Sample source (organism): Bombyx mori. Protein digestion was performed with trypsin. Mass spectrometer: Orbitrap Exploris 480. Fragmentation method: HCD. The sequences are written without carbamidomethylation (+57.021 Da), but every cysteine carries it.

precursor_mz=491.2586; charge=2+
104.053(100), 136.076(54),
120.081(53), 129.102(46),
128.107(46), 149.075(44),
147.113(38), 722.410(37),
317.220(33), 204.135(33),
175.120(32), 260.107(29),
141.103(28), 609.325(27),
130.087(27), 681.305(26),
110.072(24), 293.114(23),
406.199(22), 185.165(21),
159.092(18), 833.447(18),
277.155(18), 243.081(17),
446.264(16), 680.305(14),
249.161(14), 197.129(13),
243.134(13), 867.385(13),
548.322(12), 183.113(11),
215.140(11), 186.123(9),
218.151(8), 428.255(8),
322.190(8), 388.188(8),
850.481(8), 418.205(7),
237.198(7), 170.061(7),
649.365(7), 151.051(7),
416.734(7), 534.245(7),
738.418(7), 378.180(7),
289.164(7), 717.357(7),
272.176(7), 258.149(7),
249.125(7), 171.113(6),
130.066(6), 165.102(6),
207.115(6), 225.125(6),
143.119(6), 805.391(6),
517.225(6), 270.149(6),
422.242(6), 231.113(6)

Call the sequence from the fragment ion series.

The precursor ion (m/z 491.2586, charge 2+) has a neutral mass of 980.503 Da.

For the y series, read from the C-terminus and start from water plus a proton (19.018):
y1 147.113: +128.095 = K
y2 204.135: +57.022 = G
y3 317.220: +113.085 = L/I
y4 446.264: +129.044 = E
y5 609.325: +163.061 = Y
y6 722.410: +113.085 = L/I
How far from the last y ion to MH+? 259.10 = possibly C(+57.02) + V, or M + Q (order not shown)

Together the steps give <259.10>LYELGK, with each open stretch written as its mass. L = Leu or Ile.

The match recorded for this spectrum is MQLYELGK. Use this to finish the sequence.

- MQ: calculated 259.099, observed 259.10
The peptide's calculated mass is 980.500 Da.

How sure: 0.99
Interpreted peaks:
- immonium M, 104.053
- y1-H2O+, 129.102
- y1-NH3+, 130.087
- immonium Y, 136.076
- y1+, 147.113
- y2-H2O+, 186.123
- y2+, 204.135
- b2-NH3+, 243.081
- b2+, 260.107
- y3+, 317.220
- internal LYE-H2O, 388.188
- internal LYE, 406.199
- y7-H2O++, 416.734
- y4-H2O+, 428.255
- y4+, 446.264
- y5+, 609.325
- y6+, 722.410
- y7-NH3+, 833.447